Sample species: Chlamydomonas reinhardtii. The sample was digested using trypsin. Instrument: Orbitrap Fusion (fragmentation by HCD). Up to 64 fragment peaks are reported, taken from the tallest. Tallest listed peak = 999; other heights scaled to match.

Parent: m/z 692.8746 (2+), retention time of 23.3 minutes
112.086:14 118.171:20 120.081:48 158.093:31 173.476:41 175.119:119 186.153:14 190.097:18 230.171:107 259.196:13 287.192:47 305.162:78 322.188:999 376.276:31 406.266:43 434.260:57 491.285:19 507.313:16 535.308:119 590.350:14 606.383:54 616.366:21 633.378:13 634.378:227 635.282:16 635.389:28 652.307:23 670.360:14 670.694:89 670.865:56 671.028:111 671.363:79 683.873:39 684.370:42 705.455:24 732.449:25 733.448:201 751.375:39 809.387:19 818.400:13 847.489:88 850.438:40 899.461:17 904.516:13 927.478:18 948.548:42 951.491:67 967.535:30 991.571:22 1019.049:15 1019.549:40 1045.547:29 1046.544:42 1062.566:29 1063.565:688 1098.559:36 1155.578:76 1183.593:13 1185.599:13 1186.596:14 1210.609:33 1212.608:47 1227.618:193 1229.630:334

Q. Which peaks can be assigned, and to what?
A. 175.12 (y_1), 322.19 (y_2), 652.31 (y_5), 751.38 (y_6), 850.44 (y_7), 951.49 (y_8), 1098.56 (y_9), 287.19 (b_1), 434.26 (b_2), 535.31 (b_3), 634.38 (b_4), 733.45 (b_5), 847.49 (b_6), 1063.57 (b_8), 158.09 (y_1-17), 305.16 (y_2-17), 635.28 (y_5-17), 616.37 (b_4-18), 1045.55 (b_8-18), 1046.54 (b_8-17), 259.20 (a_1), 406.27 (a_2), 507.31 (a_3), 606.38 (a_4), 705.46 (a_5), 683.87 (prec-18^2+), 112.09 (immonium R-17), 120.08 (immonium F), 230.17 (cleaved tag), 684.37 (prec-18^2+ 13C)

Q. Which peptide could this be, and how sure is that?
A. [TMT6plex]-GFTVVNTDFR (very high)

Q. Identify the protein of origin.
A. EF-hand domain-containing protein (CHLRE_01g040850v5, A0A2K3E7D7), residues 58 to 67.